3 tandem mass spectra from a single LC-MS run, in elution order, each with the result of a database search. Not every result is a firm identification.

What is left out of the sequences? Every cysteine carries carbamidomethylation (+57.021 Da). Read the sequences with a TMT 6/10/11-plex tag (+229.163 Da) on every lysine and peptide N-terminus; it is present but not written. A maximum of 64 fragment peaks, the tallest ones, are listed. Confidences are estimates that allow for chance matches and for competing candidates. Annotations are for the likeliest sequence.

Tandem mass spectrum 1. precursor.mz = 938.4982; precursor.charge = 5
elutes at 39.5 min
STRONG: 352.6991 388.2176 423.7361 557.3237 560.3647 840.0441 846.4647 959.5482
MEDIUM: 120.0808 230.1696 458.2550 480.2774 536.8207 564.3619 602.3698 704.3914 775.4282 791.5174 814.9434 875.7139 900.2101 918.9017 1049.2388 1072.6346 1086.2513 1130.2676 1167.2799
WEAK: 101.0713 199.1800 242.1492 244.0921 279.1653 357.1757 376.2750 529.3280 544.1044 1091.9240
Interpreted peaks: 101.0713 [imm Q]; 120.0808 [imm F]; 230.1696 [intact tag]; 242.1492 [int IQ]; 244.0921 [int QD]; 357.1757 [int IQD]; 376.2750 [y1]; 458.2550 [b3]; 529.3280 [a4]; 557.3237 [b4]; 560.3647 [y9³⁺]; 564.3619 [y6²⁺]; 602.3698 [y3]; 704.3914 [b5]; 775.4282 [b6]; 791.5174 [y8²⁺]; 840.0441 [y9²⁺]; 846.4647 [b7]; 959.5482 [b8]; 1072.6346 [b9]
Candidates:
  GGNVFAALIQDQS(+79.97)EEEEEEEKHPPKPAKPEK picked at isotope +2: 75%
  GGNVFAALIQDQ(+0.98)S(+79.97)EEEEEEEKHPPKPAKPEK picked at isotope +1: 10%
  GGNVFAALIQ(+0.98)DQS(+79.97)EEEEEEEKHPPKPAKPEK picked at isotope +1: 5%
Taxon: Homo sapiens

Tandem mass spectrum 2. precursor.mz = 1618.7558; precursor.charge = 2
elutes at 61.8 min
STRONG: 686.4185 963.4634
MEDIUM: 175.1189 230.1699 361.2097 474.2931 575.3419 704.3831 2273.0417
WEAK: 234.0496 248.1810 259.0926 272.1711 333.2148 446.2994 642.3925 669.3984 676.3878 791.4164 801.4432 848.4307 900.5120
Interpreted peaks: 175.1189 [y1]; 230.1699 [intact tag]; 259.0926 [int EE]; 333.2148 [a1]; 361.2097 [b1]; 446.2994 [a2]; 474.2931 [b2]; 575.3419 [b3]; 676.3878 [a4]; 686.4185 [y6]; 704.3831 [b4]; 791.4164 [b5]; 801.4432 [y7]; 848.4307 [b6]; 900.5120 [y8]; 963.4634 [b7]
Candidates:
  MLTESGDPEEEEEEEEELVDPLTTVR picked at isotope +2: 90%
Modified residues: only the fixed ones | Backbone bonds with an ion: 11 of 25

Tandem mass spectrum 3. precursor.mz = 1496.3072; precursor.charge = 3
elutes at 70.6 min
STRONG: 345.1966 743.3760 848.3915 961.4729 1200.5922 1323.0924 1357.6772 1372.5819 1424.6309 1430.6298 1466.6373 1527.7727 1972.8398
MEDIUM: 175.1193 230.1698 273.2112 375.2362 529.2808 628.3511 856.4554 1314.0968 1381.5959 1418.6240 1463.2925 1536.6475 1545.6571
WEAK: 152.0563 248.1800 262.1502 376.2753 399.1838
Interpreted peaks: 175.1193 [y1]; 230.1698 [intact tag]; 262.1502 [y2]; 345.1966 [b1]; 375.2362 [y3]; 399.1838 [int PSVD]; 529.2808 [b3]; 628.3511 [b4]; 743.3760 [b5]; 848.3915 [y7]; 856.4554 [b6]; 961.4729 [y8]; 1200.5922 [b9]; 1357.6772 [y12]; 1372.5819 [b21²⁺]; 1527.7727 [b12]
Candidates:
  DPSVDITQDLVDES(+79.97)EEERFDDMSS(+79.97)PGLELPSCELSR picked at isotope +1: 75%
  DPSVDITQDLVDES(+79.97)EEERFDDMS(+79.97)SPGLELPSCELSR picked at isotope +1: 10%
  DPSVDITQDLVDESEEERFDDMS(+79.97)S(+79.97)PGLELPSCELSR picked at isotope +1: 5%
Taxon: Homo sapiens

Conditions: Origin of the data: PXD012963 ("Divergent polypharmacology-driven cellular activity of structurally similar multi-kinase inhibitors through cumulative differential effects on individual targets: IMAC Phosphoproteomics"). Organism: Homo sapiens. Sample conditions: strain: NCI-H1155; material: cells; health: lung cancer cell line; dose: 1 µM; time: 3 h; extract: IMAC phosphopeptide enrichment; tmt channels: DMSO vehicle, foretinib, cabozantinib (duplicates each). Proteins were digested with trypsin. Instrument | Q Exactive.